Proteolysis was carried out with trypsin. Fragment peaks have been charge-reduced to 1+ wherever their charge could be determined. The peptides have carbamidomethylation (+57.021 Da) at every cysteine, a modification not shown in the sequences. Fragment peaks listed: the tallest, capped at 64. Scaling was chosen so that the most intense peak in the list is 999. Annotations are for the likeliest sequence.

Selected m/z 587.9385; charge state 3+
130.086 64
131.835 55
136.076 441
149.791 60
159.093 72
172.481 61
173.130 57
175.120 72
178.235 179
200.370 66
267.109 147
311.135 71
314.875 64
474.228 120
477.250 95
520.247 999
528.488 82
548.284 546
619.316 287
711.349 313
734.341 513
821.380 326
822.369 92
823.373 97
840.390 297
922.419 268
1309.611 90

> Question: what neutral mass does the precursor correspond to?
1760.794 Da, calculated as (m/z − 1.00728) × 3.

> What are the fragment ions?
136.076 imm(Y) | 175.120 y1 | 267.109 b2 | 477.250 b4 | 520.247 y5 | 548.284 b5 | 619.316 y6 | 711.349 b6 | 734.341 y7 | 821.380 y8 | 822.369 b7-H2O | 823.373 b7-H2O iso1 | 840.390 b7 | 922.419 y9

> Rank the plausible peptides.
HEPIAYETSDVGNSSR
Conf.: 0.99
Next best: none

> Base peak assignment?
The signal at m/z 520.247 corresponds to y5, namely the last 5 residues (GNSSR), charge 1+.

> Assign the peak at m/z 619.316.
At m/z 619.316: y6, corresponding to the last 6 residues (VGNSSR), charge 1+.

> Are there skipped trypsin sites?
None.